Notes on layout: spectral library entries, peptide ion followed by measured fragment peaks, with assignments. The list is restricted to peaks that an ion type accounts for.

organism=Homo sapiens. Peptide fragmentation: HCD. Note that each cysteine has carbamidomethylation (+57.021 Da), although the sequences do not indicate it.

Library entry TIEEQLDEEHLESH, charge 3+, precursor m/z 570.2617
- (187.1442 999) "a2"
- (215.1391 599) "b2"
- (197.1285 526) "b2-H2O"
- (101.0713 346) "immonium Q"
- (102.0553 259) "immonium E"
- (110.0715 242) "immonium H"
- (156.0770 192) "y1"
- (369.1402 119) "internal EEQ-H2O"
- (243.1086 108) "y2"
- (995.4047 79) "y8"
- (724.8414 71) "b12-H2O 2+"
- (622.2953 66) "y5"
- (610.2705 58) "y10-NH3 2+"
- (1109.4730 53) "y9 isotope"
- (1108.4778 49) "y9"
- (225.0982 47) "y2-H2O"
- (485.2340 46) "y4"
- (387.1524 46) "internal EEQ"
- (747.8211 44) "y12 2+"
- (498.2094 42) "y8 2+"
- (751.3345 42) "y6"
- (554.7455 41) "y9 2+"
- (669.3184 39) "b11 2+"
- (739.3164 24) "y12-NH3 2+"
- (738.8135 24) "y12-H2O 2+"
- (733.8469 20) "b12 2+"
- (880.3818 19) "y7"
How sure: secure

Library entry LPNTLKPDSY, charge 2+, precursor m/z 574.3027
- (517.7604 999) "y9 2+"
- (509.2517 494) "y9-NH3 2+"
- (937.4539 433) "y8"
- (481.1921 418) "y4"
- (823.4169 310) "y7"
- (508.7534 285) "y9-H2O 2+"
- (609.2890 268) "y5"
- (183.1490 214) "a2"
- (722.3701 207) "y6"
- (313.1519 180) "internal PNT"
- (182.0809 169) "y1"
- (1034.5201 152) "y9"
- (211.1430 151) "b2"
- (426.2346 111) "b4"
- (269.1134 109) "y2"
- (565.7957 98) "precursor-NH3 2+"
- (919.4523 50) "y8-H2O"
- (408.2261 47) "b4-H2O"
- (554.3294 45) "internal PNTLK"
- (329.1818 45) "internal NTL"
- (948.5136 44) "b9-H2O"
- (460.2249 41) "y8-H2O 2+"
- (300.1179 36) "internal PDS"
- (591.2811 35) "y5-H2O"
- (311.1699 35) "internal NTL-H2O"
- (325.1869 33) "b3"
- (1016.5005 33) "y9-H2O"
How sure: secure

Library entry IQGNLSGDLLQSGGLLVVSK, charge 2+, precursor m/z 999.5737
- (333.2148 999) "y3"
- (234.1463 911) "y2"
- (1472.8427 864) "y15"
- (242.1510 851) "b2"
- (859.5274 822) "y9"
- (1385.8099 636) "y14"
- (432.2822 635) "y4"
- (987.5867 619) "y10"
- (1100.6769 561) "y11"
- (413.2155 497) "b4"
- (545.3699 410) "y5"
- (772.4947 400) "y8"
- (396.1884 383) "b4-NH3"
- (1213.7729 330) "y12"
- (970.5606 282) "y10-NH3"
- (300.1322 279) "internal QGN"
- (147.1136 277) "y1"
- (785.3787 275) "b8"
- (526.3033 261) "b5"
- (715.4750 255) "y7"
- (285.1570 249) "internal GNL"
- (1328.7922 229) "y13"
- (1756.9755 216) "y18"
- (498.3063 216) "a5"
- (881.4432 205) "b9-NH3"
- (898.4698 202) "b9"
- (299.1726 202) "b3"
- (1585.9297 195) "y16"
- (385.2219 188) "a4"
- (129.1030 186) "y1-H2O"
- (768.3644 184) "b8-NH3"
- (225.1242 177) "b2-NH3"
- (596.3112 169) "b6-NH3"
- (509.2727 166) "b5-NH3"
- (1454.8063 132) "y15-H2O"
- (172.0725 86) "internal GN"
- (186.0882 80) "internal QG"
- (1139.6066 77) "b11"
- (395.2074 77) "b4-H2O"
- (870.4767 71) "y18-NH3 2+"
- (969.5714 68) "y10-H2O"
- (991.0591 68) "precursor-NH3 2+"
- (994.5395 66) "b10-NH3"
- (1566.8320 62) "b16"
- (130.0873 61) "y1-NH3"
- (595.3260 60) "b6-H2O"
- (1699.9622 58) "y17"
- (216.1356 57) "y2-H2O"
- (880.4649 56) "b9-H2O"
- (990.5757 54) "precursor-H2O 2+"
- (934.5269 54) "y19-NH3 2+"
- (228.1362 51) "internal NL"
How sure: secure